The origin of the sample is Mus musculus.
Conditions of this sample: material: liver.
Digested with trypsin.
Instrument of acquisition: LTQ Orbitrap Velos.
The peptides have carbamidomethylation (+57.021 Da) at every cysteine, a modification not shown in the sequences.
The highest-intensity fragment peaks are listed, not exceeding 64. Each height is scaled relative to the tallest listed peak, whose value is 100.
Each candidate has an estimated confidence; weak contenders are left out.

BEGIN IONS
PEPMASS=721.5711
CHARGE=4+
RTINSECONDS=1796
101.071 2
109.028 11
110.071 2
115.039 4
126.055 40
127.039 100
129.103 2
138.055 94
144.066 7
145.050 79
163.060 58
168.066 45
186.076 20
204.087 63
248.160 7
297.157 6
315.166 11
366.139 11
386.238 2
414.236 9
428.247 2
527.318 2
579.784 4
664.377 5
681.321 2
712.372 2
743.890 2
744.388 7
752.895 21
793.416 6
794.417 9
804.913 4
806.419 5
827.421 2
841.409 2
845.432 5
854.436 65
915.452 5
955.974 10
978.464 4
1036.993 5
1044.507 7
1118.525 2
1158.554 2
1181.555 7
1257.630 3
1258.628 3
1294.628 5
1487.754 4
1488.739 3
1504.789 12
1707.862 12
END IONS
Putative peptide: VSQVLHEGGHN[+1378.4757]VTK (confidence 0.90)
Mods: an N-glycan of composition HexNAc2Hex6 on N11
Molecular formula: C116H191N23O61
Calculated monoisotopic mass: 2882.2551 Da
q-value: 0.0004
Precursor neutral mass: 2882.255 Da
Order not shown by the fragments: V1-Q3, G8-N11, T13-K14
Fragment annotation: 248.160 (y2), 712.372 (y7), 841.409 (y8), 978.464 (y9), 315.166 (b3), 414.236 (b4), 527.318 (b5), 664.377 (b6), 793.416 (b7), 1158.554 (b11), 579.784 (b11(2+)), 1257.630 (b12), 129.103 (y1-18), 297.157 (b3-18), 386.238 (a4), 138.055 (HexNAc fragment oxonium), 144.066 (HexNAc fragment oxonium), 168.066 (HexNAc-2H2O oxonium), 186.076 (HexNAc-H2O oxonium), 204.087 (HexNAc oxonium), 366.139 (HexHexNAc oxonium), 752.895 (Y0(2+)), 854.436 (Y1(2+)), 955.974 (Y2(2+)), 1036.993 (Y3(2+)), 1504.789 (Y0), 1707.862 (Y1), 428.247 (int. SQVL), 101.071 (Q immonium), 110.071 (H immonium), 1258.628 (b12+i)